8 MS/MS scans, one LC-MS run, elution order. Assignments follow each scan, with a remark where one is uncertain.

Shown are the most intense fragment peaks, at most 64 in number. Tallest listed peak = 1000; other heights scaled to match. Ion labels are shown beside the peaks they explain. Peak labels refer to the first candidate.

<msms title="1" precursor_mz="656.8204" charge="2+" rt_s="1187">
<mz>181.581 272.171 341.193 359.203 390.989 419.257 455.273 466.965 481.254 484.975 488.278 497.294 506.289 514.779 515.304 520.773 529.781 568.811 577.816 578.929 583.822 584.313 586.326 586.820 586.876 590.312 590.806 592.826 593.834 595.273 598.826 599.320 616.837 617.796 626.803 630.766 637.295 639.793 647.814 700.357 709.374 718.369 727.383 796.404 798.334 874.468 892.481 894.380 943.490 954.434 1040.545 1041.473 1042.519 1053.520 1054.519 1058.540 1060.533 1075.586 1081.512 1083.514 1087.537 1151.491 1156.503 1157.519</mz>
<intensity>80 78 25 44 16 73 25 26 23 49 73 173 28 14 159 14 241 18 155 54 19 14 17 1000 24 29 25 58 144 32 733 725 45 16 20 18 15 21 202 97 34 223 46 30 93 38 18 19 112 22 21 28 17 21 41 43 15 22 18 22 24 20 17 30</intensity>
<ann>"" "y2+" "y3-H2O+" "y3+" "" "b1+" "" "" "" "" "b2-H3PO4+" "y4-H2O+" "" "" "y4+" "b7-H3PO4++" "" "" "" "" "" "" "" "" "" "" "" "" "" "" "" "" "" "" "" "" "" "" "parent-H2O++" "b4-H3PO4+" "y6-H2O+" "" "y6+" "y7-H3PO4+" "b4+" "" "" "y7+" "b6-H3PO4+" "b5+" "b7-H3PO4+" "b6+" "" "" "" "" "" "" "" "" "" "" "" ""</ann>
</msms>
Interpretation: (tmtpro)-NS(ph)PDRSPR (confidence 85%) or (tmtpro)-NSPDRS(ph)PR (confidence 15%)
Too few site-determining ions to place the modification firmly.
Theoretical neutral mass: 1311.6257 Da
Measured neutral mass: 1311.626 Da
Order taken from the database: P3-D4, P7-R8

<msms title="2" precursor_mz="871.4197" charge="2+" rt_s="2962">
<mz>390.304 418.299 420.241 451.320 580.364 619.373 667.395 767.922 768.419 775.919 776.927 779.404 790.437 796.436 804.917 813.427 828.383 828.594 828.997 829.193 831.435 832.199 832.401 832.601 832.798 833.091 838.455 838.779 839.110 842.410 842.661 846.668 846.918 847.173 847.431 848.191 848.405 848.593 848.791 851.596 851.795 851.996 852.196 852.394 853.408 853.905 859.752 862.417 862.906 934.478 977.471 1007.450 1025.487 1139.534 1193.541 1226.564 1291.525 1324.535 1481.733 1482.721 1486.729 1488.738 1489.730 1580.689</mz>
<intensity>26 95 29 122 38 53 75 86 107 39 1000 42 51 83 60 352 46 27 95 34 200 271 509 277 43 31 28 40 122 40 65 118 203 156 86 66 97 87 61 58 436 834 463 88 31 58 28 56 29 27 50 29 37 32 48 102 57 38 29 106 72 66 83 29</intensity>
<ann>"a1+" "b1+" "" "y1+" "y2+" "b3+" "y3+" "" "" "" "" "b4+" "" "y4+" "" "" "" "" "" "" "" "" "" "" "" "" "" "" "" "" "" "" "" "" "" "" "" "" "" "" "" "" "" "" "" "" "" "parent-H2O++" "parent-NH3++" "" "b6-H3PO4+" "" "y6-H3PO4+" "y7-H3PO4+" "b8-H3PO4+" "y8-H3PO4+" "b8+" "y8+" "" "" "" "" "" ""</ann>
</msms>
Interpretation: (tmtpro)-LSNC(cam)S(ph)ESEK(tmtpro) (confidence 90%)
Theoretical neutral mass: 1740.8251 Da
Protein match: Rab GTPase activator, putative (PF3D7_1467900, Q8IKF8)
Protein positions: 325-333
Protein's organism: Plasmodium falciparum
Measured neutral mass: 1740.825 Da
Order taken from the database: S2-N3

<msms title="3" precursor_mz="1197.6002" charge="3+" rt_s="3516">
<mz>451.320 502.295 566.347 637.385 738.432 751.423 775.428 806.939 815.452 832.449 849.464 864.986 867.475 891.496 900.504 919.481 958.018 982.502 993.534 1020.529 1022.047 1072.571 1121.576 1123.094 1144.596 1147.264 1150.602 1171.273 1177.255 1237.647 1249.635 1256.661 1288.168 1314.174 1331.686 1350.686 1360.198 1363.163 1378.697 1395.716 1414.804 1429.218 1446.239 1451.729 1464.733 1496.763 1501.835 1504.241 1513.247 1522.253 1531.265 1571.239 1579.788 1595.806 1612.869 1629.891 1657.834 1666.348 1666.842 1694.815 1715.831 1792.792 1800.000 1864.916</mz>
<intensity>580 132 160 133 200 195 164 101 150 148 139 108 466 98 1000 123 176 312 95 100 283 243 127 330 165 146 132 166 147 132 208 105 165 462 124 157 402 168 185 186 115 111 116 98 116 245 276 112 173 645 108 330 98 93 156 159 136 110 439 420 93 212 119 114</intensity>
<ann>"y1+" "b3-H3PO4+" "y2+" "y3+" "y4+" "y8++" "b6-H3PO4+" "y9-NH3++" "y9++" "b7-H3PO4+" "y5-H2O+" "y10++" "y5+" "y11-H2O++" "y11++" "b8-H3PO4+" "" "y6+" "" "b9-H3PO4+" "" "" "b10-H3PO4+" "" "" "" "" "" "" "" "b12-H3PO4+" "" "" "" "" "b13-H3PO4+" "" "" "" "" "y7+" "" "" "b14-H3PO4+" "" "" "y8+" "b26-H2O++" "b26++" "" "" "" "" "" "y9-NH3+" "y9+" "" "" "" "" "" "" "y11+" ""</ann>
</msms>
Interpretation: (tmtpro)-GAS(ph)TTAGSTTGATTGANAVQSK(tmtpro)DETADK(tmtpro) (confidence 70%) or (tmtpro)-GASTT(ph)AGSTTGATTGANAVQSK(tmtpro)DETADK(tmtpro) (confidence 15%) or (tmtpro)-GAST(ph)TAGSTTGATTGANAVQSK(tmtpro)DETADK(tmtpro) (confidence 10%)
Too few site-determining ions to place the modification firmly.
Protein match: Knob-associated histidine-rich protein (PF3D7_0202000, Q9TY99)
Protein positions: 596-623
Protein's organism: Plasmodium falciparum
Measured neutral mass: 3589.779 Da

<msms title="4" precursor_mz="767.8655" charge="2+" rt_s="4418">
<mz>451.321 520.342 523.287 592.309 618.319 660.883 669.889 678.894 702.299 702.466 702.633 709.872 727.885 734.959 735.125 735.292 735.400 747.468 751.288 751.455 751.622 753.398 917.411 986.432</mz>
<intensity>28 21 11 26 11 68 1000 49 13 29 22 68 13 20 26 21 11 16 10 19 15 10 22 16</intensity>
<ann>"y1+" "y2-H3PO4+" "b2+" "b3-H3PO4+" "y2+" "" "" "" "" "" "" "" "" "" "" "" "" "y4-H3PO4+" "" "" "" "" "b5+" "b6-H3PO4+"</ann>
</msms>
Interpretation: (tmtpro)-SMS(ph)NIS(ph)K(tmtpro) (confidence 85%)
Theoretical neutral mass: 1533.7160 Da
Protein match: Copper-transporting ATPase (PF3D7_0904900, Q8I3A0)
Protein positions: 1650-1656
Protein's organism: Plasmodium falciparum
Measured neutral mass: 1533.716 Da
Order taken from the database: S1-M2, S3-I5

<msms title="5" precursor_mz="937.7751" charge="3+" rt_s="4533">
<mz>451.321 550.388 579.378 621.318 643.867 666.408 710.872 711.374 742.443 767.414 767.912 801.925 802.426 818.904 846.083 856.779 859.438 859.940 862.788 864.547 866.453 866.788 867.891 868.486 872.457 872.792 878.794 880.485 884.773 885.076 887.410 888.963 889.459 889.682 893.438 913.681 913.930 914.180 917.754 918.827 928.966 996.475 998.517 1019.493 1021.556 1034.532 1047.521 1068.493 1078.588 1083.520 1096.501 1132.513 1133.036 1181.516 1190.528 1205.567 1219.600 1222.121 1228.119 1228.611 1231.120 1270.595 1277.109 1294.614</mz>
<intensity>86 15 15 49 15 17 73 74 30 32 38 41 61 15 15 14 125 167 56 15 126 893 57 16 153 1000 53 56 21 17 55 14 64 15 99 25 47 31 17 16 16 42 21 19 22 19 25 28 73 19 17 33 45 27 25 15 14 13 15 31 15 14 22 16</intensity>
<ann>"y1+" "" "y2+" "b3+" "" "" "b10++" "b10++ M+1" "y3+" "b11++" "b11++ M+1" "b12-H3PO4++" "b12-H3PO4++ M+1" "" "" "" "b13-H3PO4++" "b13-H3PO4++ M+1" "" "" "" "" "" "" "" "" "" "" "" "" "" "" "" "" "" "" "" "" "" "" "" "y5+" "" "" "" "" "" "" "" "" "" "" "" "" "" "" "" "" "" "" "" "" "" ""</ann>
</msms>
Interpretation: (tmtpro)-NSDINVTTRDLS(ph)DSS(ph)YQK(tmtpro) (confidence 55%) or (tmtpro)-NSDINVTTRDLS(ph)DS(ph)SYQK(tmtpro) (confidence 30%)
Too few site-determining ions to place the modification firmly.
Protein match: RNA helicase (PF3D7_1030100, Q8IJA4)
Protein positions: 162-179
Protein's organism: Plasmodium falciparum
Measured neutral mass: 2810.303 Da

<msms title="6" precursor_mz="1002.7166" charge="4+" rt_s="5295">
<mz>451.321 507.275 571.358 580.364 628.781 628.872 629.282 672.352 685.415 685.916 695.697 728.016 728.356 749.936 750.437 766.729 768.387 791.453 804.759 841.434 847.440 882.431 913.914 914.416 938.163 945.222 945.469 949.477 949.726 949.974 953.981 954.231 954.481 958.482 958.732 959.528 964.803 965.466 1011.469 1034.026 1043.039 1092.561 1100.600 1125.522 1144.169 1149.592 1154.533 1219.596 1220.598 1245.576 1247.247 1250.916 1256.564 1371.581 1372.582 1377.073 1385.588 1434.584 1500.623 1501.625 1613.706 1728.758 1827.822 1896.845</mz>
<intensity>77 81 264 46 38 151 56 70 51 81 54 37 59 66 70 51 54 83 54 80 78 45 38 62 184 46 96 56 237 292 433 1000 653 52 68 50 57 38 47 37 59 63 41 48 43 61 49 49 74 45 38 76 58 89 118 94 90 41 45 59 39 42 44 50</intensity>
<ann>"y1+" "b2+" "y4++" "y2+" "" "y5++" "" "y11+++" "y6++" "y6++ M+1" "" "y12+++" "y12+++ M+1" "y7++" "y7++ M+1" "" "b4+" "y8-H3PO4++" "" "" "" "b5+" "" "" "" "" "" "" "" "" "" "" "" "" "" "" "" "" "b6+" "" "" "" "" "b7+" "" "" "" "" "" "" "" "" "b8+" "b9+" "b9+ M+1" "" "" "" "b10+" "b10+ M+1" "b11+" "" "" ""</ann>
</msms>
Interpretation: (tmtpro)-SDFNNENMDELNVS(ph)PTHT(ph)EIDK(tmtpro)EEK(tmtpro) (confidence 75%) or (tmtpro)-SDFNNENMDELNVSPT(ph)HT(ph)EIDK(tmtpro)EEK(tmtpro) (confidence 15%) or (tmtpro)-SDFNNENMDELNVS(ph)PT(ph)HTEIDK(tmtpro)EEK(tmtpro) (confidence 10%)
Too few site-determining ions to place the modification firmly.
Protein match: Uncharacterized protein (PF3D7_0825000, C0H4X7)
Protein positions: 1506-1530
Protein's organism: Plasmodium falciparum
Measured neutral mass: 4006.837 Da

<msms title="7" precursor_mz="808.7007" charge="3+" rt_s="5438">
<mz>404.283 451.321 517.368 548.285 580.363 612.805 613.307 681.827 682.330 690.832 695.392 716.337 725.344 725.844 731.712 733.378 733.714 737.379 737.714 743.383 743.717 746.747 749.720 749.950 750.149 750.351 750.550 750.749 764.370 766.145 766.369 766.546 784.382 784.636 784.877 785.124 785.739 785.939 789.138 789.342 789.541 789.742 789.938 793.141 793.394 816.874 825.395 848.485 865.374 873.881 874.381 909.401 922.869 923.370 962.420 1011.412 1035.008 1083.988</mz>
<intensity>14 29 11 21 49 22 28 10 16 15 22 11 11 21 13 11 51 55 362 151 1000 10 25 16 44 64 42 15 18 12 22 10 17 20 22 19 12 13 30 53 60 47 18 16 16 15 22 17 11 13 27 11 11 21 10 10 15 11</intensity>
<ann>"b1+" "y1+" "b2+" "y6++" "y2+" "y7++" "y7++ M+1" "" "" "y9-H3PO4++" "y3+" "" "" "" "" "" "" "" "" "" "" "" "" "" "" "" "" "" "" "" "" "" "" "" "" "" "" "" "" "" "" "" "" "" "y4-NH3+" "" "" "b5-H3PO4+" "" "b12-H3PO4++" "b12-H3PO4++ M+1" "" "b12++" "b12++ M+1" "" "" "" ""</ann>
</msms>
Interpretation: (tmtpro)-VLFDS(ph)SS(ph)EREDDEK(tmtpro) (confidence 50%) or (tmtpro)-VLFDS(ph)S(ph)SEREDDEK(tmtpro) (confidence 35%)
Too few site-determining ions to place the modification firmly.
Protein match: ATP-dependent RNA helicase DDX60, putative (PF3D7_0903400, Q8I3B4)
Protein positions: 819-832
Protein's organism: Plasmodium falciparum
Measured neutral mass: 2423.080 Da

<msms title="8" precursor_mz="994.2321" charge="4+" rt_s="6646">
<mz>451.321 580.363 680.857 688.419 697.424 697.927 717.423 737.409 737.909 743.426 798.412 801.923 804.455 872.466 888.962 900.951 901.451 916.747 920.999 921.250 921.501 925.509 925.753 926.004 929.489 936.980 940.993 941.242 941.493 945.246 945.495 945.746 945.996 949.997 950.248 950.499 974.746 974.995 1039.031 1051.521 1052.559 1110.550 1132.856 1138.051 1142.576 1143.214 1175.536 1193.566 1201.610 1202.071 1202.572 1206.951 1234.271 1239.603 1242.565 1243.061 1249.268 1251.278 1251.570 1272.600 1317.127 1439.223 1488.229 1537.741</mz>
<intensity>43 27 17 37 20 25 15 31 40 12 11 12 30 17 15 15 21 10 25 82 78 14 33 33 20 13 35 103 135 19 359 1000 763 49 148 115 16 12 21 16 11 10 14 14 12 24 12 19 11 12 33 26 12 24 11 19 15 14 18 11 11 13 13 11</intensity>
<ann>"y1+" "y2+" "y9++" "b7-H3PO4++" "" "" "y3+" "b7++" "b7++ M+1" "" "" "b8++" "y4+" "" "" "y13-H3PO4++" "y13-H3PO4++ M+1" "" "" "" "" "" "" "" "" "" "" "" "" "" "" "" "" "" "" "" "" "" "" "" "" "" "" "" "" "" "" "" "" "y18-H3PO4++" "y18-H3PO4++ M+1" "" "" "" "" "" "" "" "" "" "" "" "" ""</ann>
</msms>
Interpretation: (tmtpro)-RK(tmtpro)S(ph)NALDEAC(cam)LELS(ph)EEVENDVSHEK(tmtpro) (confidence 90%)
Theoretical neutral mass: 3972.8999 Da
Protein match: Chromatin assembly factor 1 protein WD40 domain, putative (PF3D7_0110700, Q8I238)
Protein positions: 10-34
Protein's organism: Plasmodium falciparum
Measured neutral mass: 3972.899 Da
Order taken from the database: R1-D7, A9-E16, V17-V21

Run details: The sample originates from Plasmodium falciparum 3D7. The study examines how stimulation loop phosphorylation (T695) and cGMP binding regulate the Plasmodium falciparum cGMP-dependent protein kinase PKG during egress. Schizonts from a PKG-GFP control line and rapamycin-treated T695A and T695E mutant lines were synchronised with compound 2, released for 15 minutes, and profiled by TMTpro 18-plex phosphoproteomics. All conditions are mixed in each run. Experimental condition: strain: 3D7; material: schizonts; treatment: compound 2 for 2 h then washout for 15 min; extract: phosphopeptides (SMOAC TiO2 and Fe-NTA), high pH reversed-phase fraction; tmt mix: PKG-GFP control, pkg T695A and pkg T695E lines (rapamycin treated), 3 biological x 2 technical replicates; fraction: 4. Digestion was done with trypsin. Run on Orbitrap Eclipse, fragmented with CID.